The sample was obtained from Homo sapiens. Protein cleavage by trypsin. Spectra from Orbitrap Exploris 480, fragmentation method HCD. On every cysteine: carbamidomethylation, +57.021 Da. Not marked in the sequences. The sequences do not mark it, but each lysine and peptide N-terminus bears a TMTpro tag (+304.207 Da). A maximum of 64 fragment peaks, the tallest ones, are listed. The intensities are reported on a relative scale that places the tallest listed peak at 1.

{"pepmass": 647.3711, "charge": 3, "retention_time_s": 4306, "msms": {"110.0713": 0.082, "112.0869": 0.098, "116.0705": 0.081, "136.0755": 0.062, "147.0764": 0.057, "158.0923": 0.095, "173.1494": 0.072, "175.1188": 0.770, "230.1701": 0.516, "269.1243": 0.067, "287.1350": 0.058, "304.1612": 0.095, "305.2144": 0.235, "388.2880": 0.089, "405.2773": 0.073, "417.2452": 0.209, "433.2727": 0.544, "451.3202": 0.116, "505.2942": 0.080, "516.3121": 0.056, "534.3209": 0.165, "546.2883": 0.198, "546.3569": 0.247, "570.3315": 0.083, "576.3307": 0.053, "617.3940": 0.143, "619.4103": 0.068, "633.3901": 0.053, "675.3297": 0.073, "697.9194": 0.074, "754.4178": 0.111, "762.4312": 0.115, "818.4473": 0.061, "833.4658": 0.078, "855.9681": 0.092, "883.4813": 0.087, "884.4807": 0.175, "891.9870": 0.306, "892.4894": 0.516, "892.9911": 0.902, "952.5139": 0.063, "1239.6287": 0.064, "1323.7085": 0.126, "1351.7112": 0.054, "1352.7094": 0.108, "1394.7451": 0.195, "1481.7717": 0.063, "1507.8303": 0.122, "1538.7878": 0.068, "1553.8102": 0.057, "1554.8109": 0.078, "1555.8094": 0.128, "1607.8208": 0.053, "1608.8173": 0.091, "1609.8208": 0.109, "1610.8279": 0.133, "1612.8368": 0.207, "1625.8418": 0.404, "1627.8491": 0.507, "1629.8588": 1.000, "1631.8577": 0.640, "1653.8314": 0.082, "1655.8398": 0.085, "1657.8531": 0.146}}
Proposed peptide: QIASEKEEIER
Certainty: 99%
Alternative assignments: none
Formula: C71[13C]14H144N18[15N]4O28
Calculated mass: 1939.0872 Da
Taxon: Homo sapiens
Neutral mass: 1939.091 Da
Order not shown by the fragments: S4-E5
Peak labels:
- 112.09: Imm-R-NH3
- 158.09: y1-NH3+
- 175.12: y1+
- 287.14: y2-NH3+
- 304.16: y2+
- 305.21: cleaved tag
- 405.28: a1+
- 417.25: y3+
- 433.27: b1+
- 546.29: y4+
- 546.36: b2+
- 617.39: b3+
- 633.39: b6++
- 675.33: y5+
- 754.42: y10++
- 762.43: b8++
- 833.47: b5+
- 1323.71: y8+
- 1394.75: y9+
- 1507.83: y10+